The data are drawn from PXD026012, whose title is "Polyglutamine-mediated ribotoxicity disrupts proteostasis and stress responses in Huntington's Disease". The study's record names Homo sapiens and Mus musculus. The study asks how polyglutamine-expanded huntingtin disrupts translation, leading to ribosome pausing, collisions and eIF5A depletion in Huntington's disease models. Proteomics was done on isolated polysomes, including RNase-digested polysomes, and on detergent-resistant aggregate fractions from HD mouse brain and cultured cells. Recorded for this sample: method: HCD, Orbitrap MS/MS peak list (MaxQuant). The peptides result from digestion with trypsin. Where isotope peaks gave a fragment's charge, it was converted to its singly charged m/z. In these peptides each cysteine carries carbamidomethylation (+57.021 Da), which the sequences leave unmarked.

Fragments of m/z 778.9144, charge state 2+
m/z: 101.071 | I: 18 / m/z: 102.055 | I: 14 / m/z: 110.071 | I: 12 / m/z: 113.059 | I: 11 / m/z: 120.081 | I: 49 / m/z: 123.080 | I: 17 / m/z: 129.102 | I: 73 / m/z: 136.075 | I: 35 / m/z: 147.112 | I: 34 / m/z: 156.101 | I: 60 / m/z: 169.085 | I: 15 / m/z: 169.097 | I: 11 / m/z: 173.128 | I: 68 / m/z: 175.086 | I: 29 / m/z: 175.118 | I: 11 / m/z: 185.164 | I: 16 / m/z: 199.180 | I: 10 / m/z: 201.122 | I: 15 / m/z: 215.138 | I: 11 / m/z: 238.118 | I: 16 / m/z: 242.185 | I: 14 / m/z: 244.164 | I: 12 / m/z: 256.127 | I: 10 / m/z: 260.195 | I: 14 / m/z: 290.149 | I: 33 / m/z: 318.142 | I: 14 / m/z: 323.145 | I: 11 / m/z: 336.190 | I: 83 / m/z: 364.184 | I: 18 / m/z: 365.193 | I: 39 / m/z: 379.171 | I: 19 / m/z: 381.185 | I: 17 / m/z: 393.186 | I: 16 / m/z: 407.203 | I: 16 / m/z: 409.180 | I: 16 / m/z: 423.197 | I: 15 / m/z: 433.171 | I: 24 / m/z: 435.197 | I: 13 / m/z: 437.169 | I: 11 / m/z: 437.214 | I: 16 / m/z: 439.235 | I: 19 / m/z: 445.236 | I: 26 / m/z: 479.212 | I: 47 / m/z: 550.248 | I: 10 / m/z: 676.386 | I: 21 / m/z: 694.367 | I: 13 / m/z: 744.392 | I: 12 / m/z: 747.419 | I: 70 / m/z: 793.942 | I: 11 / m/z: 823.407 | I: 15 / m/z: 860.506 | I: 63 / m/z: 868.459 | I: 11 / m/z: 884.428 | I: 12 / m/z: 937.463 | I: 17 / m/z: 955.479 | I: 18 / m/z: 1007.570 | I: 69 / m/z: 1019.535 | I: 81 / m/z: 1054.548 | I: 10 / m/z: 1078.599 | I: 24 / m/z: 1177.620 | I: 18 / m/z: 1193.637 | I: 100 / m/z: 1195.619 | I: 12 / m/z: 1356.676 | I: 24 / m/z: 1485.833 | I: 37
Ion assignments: y1 at 147.112; y2 at 260.195; y6 at 676.386; y7 at 747.419; y8 at 860.506; y9 at 1007.570; y10 at 1078.599; y11 at 1193.637; b2 at 364.184; b3 at 479.212; b4 at 550.248; y1-18 at 129.102; y2-18 at 242.185; a1 at 173.128; a2 at 336.190; internal SL at 201.122; immonium E at 102.055; immonium F at 120.081; immonium Y at 136.075
Leading candidate: K(+72.02)YDAFLASESLIK
Confidence: 75%
Other possibilities: none